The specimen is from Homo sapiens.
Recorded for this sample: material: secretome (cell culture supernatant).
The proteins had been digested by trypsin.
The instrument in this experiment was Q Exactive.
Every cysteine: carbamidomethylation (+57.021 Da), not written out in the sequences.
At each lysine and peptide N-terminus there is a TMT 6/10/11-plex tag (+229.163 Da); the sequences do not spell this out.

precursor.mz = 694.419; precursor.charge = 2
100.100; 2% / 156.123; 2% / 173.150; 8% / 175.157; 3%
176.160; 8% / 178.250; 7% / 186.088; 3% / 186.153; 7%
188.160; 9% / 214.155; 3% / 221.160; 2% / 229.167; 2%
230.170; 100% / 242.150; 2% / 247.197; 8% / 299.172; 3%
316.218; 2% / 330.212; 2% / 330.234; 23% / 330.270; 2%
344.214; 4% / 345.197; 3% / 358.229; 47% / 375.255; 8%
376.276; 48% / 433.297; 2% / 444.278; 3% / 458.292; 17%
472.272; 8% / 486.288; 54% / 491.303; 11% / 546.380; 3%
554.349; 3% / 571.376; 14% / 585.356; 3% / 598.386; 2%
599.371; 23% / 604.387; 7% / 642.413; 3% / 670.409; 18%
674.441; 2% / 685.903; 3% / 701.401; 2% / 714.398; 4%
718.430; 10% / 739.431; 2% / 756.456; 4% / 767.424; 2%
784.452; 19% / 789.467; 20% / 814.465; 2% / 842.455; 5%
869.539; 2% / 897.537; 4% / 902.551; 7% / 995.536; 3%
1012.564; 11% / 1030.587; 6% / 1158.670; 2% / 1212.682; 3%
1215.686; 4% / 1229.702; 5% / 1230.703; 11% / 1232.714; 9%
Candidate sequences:
1) QQIANLDK, very high
Modified residues: only the fixed ones
Elemental formula: C55[13C]8H108N14[15N]2O18
Bonds covered: 7 of 7
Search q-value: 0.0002
Protein: Ubiquitin carboxyl-terminal hydrolase 39 (USP39, Q53GS9)
Species: Homo sapiens
Order not fixed by the main ion series: none
Assignments: 376.28: y1, 491.30: y2, 604.39: y3, 718.43: y4, 789.47: y5, 902.55: y6, 358.23: b1, 486.29: b2, 599.37: b3, 670.41: b4, 784.45: b5, 897.54: b6, 1012.56: b7, 701.40: y4-NH3, 767.42: b5-NH3, 995.54: b7-NH3, 330.23: a1, 458.29: a2, 571.38: a3, 642.41: a4, 756.46: a5, 869.54: a6, 685.90: precursor-NH3++, 186.09: internal AN, 214.16: internal QI-CO, 242.15: internal QI, 299.17: internal IAN, 230.17: cleaved tag